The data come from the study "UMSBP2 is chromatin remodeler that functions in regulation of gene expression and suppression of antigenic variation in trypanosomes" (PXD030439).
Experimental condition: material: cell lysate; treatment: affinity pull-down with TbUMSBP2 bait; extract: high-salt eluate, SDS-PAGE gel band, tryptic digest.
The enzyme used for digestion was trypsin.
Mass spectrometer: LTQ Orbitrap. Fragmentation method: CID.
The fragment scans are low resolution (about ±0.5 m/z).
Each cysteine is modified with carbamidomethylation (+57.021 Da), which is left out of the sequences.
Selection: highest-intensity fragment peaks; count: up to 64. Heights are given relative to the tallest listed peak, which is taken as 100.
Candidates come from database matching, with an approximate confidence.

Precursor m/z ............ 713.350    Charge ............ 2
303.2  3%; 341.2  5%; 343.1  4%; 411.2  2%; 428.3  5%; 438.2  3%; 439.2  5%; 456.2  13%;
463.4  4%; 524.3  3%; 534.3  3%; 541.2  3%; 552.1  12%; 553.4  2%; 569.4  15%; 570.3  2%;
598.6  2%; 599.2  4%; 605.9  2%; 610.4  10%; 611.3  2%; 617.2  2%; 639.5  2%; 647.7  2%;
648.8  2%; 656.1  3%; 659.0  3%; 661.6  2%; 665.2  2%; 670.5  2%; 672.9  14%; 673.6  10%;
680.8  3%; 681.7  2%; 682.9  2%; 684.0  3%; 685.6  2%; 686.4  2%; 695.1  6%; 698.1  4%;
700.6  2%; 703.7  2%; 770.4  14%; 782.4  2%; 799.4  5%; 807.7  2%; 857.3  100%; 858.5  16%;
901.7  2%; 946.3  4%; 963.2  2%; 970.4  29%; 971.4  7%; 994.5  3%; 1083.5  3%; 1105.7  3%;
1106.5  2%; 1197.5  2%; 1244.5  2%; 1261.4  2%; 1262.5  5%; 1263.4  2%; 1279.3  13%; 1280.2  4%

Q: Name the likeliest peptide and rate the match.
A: LDNLISCFCGVK (0.99)

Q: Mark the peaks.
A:
303.2: y3
343.1: b3
428.3: a4
438.2: b4-H2O
439.2: b4-NH3
456.2: b4
463.4: y4
541.2: a5
552.1: b5-NH3
569.4: b5
570.3: b5 iso1
610.4: y5
611.3: y5 iso1
770.4: y6
799.4: b7-NH3
857.3: y7
858.5: y7 iso1
970.4: y8
971.4: y8 iso1
1083.5: y9
1197.5: y10
1262.5: b11-NH3
1263.4: b11-NH3 iso1
1279.3: b11
1280.2: b11 iso1

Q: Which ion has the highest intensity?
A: Peak at m/z 857.3, assigned y7: the last 7 residues (SCFCGVK), charge 1+.